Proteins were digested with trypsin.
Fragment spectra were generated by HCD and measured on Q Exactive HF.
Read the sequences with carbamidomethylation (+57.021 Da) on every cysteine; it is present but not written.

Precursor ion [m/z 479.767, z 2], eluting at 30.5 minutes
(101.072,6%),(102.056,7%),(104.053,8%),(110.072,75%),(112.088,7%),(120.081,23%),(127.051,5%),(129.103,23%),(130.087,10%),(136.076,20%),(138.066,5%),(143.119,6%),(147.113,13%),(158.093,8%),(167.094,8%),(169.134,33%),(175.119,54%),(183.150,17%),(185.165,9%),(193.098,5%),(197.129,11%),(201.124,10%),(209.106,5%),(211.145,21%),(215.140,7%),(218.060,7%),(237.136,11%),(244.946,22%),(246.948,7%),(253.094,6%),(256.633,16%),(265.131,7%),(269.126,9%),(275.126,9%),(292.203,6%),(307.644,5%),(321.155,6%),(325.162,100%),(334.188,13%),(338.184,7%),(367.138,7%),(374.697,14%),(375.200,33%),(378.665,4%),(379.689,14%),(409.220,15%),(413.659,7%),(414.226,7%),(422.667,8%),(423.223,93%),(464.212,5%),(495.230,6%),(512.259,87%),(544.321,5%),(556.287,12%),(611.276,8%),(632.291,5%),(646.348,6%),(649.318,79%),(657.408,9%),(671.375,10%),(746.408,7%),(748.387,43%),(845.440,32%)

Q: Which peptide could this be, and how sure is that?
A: IPVHHAER 99%

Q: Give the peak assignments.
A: 325.162 is y5²⁺, 423.223 is y7²⁺, 512.259 is y4, 649.318 is y5, 110.072 is immonium H, 175.119 is y1, 748.387 is y6, 375.200 is y3, 169.134 is int. PV-CO, 845.440 is y7, 211.145 is b2, 183.150 is a2, 256.633 is y4²⁺, 374.697 is y6²⁺, 334.188 is int. PVH, 197.129 is int. PV, 237.136 is int. VH, 275.126 is int. HH, 158.093 is y1-NH3, 102.056 is immonium E, 112.088 is immonium R-NH3, 495.230 is y4-NH3, 292.203 is b3-H2O, 632.291 is y5-NH3, 209.106 is int. HA

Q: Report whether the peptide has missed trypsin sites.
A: Missed sites: 0.

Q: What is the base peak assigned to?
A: The ion y5²⁺ accounts for m/z 325.162: the last 5 residues (HHAER), charge 2+.

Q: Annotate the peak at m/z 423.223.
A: The peak at m/z 423.223 comes from y7²⁺, that is, the last 7 residues (PVHHAER), charge 2+.

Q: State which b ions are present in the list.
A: b2.